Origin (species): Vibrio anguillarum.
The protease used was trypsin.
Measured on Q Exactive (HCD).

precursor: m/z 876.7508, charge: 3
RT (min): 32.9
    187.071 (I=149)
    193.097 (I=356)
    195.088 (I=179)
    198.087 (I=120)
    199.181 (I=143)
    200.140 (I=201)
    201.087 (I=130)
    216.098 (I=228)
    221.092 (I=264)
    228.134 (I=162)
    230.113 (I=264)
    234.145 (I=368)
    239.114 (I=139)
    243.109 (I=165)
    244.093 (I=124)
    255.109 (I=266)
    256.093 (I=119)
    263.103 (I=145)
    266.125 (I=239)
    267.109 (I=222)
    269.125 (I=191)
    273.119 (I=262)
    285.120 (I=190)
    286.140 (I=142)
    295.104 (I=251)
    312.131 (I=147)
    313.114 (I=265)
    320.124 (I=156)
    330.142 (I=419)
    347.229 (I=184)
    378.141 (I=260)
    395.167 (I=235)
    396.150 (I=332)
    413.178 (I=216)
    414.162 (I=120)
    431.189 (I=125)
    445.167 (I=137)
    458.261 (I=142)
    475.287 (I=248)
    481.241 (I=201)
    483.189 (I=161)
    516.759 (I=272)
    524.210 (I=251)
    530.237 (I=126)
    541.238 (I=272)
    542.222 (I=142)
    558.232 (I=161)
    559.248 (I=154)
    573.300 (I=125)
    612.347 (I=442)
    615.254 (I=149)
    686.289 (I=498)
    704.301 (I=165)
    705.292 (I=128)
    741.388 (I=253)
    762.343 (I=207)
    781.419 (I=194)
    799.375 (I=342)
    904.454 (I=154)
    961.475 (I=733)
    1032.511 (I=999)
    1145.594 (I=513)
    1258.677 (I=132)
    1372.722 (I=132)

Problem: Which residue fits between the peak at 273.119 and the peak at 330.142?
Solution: The gap is 57.023, which matches glycine (G), residue mass 57.021.

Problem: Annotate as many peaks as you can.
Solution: y2 +SK at 234.145, y3 +L at 347.229, y4 +Q at 475.287, y5 +H at 612.347, y6 +E at 741.388, y7 +Y at 904.454, y8 +G at 961.475, y8²⁺ at 481.241, y9 +A at 1032.511, y9²⁺ at 516.759, y10 +I at 1145.594, y10²⁺ at 573.300, y11 +L at 1258.677, y12 +N at 1372.722, b3 +TGN at 273.119, b4 +G at 330.142, b5 +T at 431.189, b6 +Q at 559.248, y4-NH3 at 458.261, b3-H2O at 255.109, b3-NH3 at 256.093, b4-H2O at 312.131, b4-NH3 at 313.114, b5-H2O at 413.178, b5-NH3 at 414.162, b6-H2O at 541.238, b6-NH3 at 542.222, b7-H2O at 704.301, internal YG-CO at 193.097, internal SQ-H2O at 198.087, internal NL-CO at 200.140, internal SQ at 216.098, internal YG at 221.092, internal NL at 228.134, internal TQ at 230.113, internal EH-CO at 239.114, internal QN at 243.109, internal FD at 263.103, internal HQ at 266.125, internal EH at 267.109, internal GFD at 320.124, internal EHQ at 395.167, internal DSQN at 445.167, internal YGFD at 483.189, internal YEHQ at 558.232

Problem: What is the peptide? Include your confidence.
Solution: {"TGNGTQYGFDSQNLIAGYEHQLSK": "99%"}

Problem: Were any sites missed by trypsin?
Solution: None present.